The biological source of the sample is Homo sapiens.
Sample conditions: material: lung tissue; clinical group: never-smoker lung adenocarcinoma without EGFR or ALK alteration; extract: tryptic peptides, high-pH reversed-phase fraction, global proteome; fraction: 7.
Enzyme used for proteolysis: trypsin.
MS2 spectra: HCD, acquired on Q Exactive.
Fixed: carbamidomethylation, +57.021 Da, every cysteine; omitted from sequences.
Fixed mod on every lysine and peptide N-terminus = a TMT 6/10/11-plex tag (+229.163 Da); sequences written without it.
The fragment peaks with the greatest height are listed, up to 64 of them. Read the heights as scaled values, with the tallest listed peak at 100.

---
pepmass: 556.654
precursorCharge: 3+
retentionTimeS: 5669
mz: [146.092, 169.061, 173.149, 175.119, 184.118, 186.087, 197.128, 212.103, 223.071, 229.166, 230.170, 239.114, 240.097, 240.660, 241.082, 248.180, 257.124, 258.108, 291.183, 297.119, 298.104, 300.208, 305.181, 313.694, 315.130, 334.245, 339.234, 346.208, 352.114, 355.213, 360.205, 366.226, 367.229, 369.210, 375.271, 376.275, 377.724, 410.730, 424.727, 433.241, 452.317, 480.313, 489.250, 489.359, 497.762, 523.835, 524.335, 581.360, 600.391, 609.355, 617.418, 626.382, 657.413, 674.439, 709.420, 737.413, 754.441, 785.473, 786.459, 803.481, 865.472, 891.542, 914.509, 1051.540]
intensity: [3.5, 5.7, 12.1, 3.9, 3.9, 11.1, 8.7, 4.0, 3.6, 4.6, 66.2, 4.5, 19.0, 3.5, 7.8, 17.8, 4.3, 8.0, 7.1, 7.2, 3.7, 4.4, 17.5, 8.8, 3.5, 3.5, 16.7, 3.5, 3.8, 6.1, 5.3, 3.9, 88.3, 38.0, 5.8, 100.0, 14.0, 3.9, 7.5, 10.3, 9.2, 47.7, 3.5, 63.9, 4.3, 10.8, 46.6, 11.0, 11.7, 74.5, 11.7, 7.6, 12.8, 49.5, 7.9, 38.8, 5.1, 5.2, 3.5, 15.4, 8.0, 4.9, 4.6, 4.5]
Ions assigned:
* 184.118 = b1++
* 186.087 = internal GQ
* 230.170 = tag ion
* 240.097 = internal EQ-H2O
* 240.660 = b2++
* 257.124 = internal QQ
* 258.108 = internal EQ
* 297.119 = internal QEG-H2O
* 305.181 = b3++
* 315.130 = internal QEG
* 339.234 = a1+
* 360.205 = b4-H2O++
* 367.229 = b1+
* 369.210 = b4++
* 376.275 = y1+
* 424.727 = b5-NH3++
* 433.241 = b5++
* 452.317 = a2+
* 480.313 = b2+
* 489.250 = b6-NH3++
* 489.359 = y2+
* 497.762 = b6++
* 581.360 = a3+
* 600.391 = y3-NH3+
* 609.355 = b3+
* 617.418 = y3+
* 657.413 = y4-NH3+
* 674.439 = y4+
* 709.420 = a4+
* 737.413 = b4+
* 785.473 = y5-H2O+
* 786.459 = y5-NH3+
* 803.481 = y5+
* 865.472 = b5+
* 914.509 = y6-NH3+
* 1051.540 = b7+
Suggested sequence: HLEQQEGQLK
How sure: high
Explained intensity: 78%
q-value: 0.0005
Protein match: Involucrin (IVL, P07476)
Protein's organism: Homo sapiens